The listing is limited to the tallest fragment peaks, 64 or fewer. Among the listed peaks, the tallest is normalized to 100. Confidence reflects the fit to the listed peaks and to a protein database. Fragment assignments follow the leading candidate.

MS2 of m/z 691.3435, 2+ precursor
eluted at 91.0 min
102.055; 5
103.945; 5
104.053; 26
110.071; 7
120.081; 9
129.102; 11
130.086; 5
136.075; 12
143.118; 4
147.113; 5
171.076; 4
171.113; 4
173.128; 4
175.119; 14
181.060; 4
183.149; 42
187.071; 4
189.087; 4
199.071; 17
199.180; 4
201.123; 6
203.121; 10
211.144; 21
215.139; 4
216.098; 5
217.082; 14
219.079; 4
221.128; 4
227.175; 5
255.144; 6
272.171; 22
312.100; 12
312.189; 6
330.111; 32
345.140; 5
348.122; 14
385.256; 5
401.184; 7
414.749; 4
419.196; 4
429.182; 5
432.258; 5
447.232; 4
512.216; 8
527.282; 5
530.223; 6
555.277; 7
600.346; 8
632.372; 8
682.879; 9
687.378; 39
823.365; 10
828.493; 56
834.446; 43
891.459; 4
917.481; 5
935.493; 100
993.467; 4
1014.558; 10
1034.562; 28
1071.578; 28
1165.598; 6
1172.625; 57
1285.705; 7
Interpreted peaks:
- a1, 102.055
- imm(M), 104.053
- imm(F), 120.081
- internal-VT-CO, 173.128
- y1, 175.119
- internal-LP-CO, 183.149
- a2, 189.087
- b2-H2O, 199.071
- internal-VT, 201.123
- internal-LP, 211.144
- internal-TL, 215.139
- internal-NT, 216.098
- b2, 217.082
- internal-SM, 219.079
- y2-NH3, 255.144
- y2, 272.171
- internal-TLP, 312.189
- b3-H2O, 330.111
- b3, 348.122
- y3, 385.256
- internal-SMVT, 419.196
- b4-H2O, 429.182
- b5-H2O, 530.223
- y5, 600.346
- y6, 687.378
- y7, 834.446
- y8-H2O, 917.481
- y8, 935.493
- y9, 1034.562
- y10, 1165.598
Peptide matches: {"ESMVTFSNTLPR": 0.99}
Modified residues: none
Intensity explained: 60%
Cleavages seen: 9 of 11
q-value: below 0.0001
Protein match: Phospholipid phosphatase-related protein type 4 (Plppr4, Q7TME0)
Observed mass: 1380.672 Da
Order not shown by the fragments: E1-S2, N8-T9

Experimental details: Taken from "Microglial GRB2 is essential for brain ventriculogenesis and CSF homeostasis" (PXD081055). The sample was sourced from Mus musculus. The sample: material: whole brain; genotype: microglia-specific Grb2 knockout (Cx3cr1-Cre Grb2 fl/fl); health: hydrocephalus. The peptides result from digestion with trypsin. Note that the data were acquired on Q Exactive Plus with HCD fragmentation.